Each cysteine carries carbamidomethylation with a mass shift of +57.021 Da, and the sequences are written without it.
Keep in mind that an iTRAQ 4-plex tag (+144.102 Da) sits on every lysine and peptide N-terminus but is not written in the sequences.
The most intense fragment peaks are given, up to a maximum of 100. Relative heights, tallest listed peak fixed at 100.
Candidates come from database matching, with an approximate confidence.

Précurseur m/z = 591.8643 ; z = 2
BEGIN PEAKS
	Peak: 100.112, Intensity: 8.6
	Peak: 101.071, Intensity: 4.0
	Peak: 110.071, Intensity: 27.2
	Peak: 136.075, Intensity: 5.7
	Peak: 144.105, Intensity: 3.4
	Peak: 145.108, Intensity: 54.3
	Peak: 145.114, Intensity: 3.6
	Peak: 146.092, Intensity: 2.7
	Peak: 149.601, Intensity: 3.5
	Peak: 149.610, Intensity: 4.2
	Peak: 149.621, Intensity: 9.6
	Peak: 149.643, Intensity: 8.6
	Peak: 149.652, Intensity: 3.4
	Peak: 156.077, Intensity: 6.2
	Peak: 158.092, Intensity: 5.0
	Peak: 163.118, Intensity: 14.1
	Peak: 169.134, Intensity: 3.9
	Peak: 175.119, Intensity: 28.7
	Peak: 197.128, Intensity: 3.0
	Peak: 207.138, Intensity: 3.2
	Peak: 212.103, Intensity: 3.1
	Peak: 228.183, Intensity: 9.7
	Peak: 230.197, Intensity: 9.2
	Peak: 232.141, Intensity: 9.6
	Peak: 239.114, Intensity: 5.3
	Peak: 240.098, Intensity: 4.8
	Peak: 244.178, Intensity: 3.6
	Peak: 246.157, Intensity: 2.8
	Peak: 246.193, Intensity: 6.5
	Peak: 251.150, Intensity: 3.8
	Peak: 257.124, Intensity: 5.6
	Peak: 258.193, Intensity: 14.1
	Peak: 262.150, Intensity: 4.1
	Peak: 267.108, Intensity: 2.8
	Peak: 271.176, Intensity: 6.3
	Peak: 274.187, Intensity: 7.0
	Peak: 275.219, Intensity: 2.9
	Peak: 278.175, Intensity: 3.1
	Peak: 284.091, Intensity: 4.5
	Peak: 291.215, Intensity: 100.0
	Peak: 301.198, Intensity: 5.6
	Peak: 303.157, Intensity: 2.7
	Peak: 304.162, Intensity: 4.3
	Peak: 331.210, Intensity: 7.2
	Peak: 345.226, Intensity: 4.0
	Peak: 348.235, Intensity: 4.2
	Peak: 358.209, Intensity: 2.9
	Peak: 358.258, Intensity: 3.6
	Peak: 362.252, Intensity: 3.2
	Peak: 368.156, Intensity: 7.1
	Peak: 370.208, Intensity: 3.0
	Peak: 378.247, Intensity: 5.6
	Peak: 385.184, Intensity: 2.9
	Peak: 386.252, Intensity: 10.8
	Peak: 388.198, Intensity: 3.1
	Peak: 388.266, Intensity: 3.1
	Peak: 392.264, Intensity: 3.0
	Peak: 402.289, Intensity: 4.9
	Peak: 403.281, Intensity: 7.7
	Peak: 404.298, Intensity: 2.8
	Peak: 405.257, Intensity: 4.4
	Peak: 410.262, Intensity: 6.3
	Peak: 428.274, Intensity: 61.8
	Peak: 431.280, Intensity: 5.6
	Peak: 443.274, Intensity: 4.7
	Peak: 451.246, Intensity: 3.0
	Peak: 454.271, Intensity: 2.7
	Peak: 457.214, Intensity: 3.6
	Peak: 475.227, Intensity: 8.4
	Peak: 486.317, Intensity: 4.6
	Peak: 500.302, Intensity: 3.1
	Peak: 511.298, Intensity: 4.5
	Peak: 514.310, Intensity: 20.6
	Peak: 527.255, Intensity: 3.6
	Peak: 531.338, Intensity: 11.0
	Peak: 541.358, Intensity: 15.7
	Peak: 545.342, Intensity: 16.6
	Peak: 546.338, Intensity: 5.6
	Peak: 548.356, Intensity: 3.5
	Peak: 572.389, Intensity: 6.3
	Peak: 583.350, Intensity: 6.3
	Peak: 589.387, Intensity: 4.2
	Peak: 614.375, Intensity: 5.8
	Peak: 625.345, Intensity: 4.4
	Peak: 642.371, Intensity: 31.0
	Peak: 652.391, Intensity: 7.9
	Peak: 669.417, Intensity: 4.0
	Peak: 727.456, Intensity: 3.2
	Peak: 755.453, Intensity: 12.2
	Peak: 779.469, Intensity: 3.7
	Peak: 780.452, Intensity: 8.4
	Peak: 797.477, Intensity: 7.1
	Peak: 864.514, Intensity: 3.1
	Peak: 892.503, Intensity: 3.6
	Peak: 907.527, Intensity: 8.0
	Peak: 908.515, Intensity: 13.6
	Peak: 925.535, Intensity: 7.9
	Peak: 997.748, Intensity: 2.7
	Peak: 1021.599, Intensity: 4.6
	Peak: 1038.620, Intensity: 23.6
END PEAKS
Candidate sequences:
1. LQQQLHK (confidence 99%)
Molecular formula: C47[13C]6H91N15[15N]2O13 | Calculated mass: 1181.7124 Da | Explained intensity: 54% | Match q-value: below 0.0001 | Protein: Golgi associated RAB2 interactor family member 4 (Garin4, B7XG49) | Protein's organism: Mus musculus
Fragment matches:
- 101.071: imm. Q
- 110.071: imm. H
- 145.108: tag ion
- 230.197: a1
- 251.150: int(LH)
- 257.124: int(QQ)
- 258.193: b1
- 274.187: y1-NH3
- 291.215: y1
- 358.258: a2
- 370.208: int(QQL)
- 385.184: int(QQQ)
- 386.252: b2
- 410.262: y2-H2O
- 428.274: y2
- 486.317: a3
- 514.310: b3
- 541.358: y3
- 583.350: precursor-NH3++
- 614.375: a4
- 625.345: b4-NH3
- 642.371: b4
- 652.391: y4-NH3
- 669.417: y4
- 727.456: a5
- 755.453: b5
- 780.452: y5-NH3
- 797.477: y5
- 908.515: y6-NH3
- 925.535: y6

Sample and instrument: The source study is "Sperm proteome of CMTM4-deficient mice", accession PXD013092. Sample origin: Mus musculus. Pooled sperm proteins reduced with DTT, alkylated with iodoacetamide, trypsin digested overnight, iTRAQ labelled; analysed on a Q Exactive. Sample conditions: material: sperm; itraq mix: Cmtm4 knockout and wild type. Digest: trypsin. The spectra were recorded on Q Exactive.